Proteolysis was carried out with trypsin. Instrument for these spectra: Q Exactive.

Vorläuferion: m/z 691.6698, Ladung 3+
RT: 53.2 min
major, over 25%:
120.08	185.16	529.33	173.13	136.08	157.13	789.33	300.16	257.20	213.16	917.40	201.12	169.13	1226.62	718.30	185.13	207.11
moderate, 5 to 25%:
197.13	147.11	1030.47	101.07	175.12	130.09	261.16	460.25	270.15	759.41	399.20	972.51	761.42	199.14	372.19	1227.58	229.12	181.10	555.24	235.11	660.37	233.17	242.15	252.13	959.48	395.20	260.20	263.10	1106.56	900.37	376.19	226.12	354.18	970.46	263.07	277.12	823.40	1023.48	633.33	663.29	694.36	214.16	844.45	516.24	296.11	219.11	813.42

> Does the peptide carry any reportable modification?
Affirmative: carbamidomethylation on C16.

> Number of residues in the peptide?
The peptide is 19 residues long.

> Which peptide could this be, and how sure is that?
TVSGTVNGMPVLQAYC[+57.0215]YGR
Match probability: 0.99

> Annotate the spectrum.
101.07  imm Q
136.08  imm Y
173.13  a2
175.12  y1
201.12  b2
270.15  b3-H2O
372.19  int. GTVN
395.20  y3
555.24  y4
718.30  y5
789.33  y6
900.37  y7-NH3
917.40  y7
1030.47  y8
1226.62  y10

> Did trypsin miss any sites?
Zero.

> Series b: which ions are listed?
b2.

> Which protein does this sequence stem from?
5'-nucleotidase (TPE_0395, S6A2R0, Treponema pedis), residues 309 to 327.

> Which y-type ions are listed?
y1, y3, y4, y5, y6, y7, y8 and y10.